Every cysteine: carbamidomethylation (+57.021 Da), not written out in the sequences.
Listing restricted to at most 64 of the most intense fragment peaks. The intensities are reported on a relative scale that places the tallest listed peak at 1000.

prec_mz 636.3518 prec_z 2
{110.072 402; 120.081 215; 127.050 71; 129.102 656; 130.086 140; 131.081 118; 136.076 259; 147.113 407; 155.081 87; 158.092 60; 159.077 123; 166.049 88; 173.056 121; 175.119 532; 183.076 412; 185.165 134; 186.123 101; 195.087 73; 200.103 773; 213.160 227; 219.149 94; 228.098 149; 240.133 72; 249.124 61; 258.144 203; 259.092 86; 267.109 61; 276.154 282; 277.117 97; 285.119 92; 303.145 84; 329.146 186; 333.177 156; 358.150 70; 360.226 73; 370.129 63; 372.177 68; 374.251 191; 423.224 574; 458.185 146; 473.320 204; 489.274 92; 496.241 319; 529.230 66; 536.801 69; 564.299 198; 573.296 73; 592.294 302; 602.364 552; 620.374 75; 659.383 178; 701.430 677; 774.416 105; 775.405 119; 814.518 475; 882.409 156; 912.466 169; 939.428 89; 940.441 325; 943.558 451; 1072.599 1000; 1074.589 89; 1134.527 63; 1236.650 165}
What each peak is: 175.119 -> y1+ +R; 374.251 -> y3+ +AK; 473.320 -> y4+ +V; 602.364 -> y5+ +E; 701.430 -> y6+ +V; 814.518 -> y7+ +L; 943.558 -> y8+ +E; 1072.599 -> y9+ +E; 536.801 -> y9++; 200.103 -> b2+ +AQ; 329.146 -> b3+ +E; 458.185 -> b4+ +E; 158.092 -> y1-NH3+; 183.076 -> b2-NH3+; 185.165 -> int. LV-CO; 213.160 -> int. LV; 259.092 -> int. EE; 372.177 -> int. EEL
First choice: AQEELVEVAKR
Certainty: confident, 99%
Not ruled out: none found
Molecular formula: C54H94N16O19
Monoisotopic mass: 1270.6881 Da
Cleavages seen: 8 of 10
Taxon: Brachypodium distachyon
Observed mass: 1270.689 Da

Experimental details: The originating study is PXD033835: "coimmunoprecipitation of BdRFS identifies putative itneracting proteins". The sample was sourced from Brachypodium distachyon. Experimental condition: material: leaf; health: healthy; extract: co-immunoprecipitation eluate, in-gel trypsin digest. Peptides were generated by digestion with trypsin. Measured on Q Exactive HF. Fragments with a clear isotope pattern were recalculated as singly charged ions.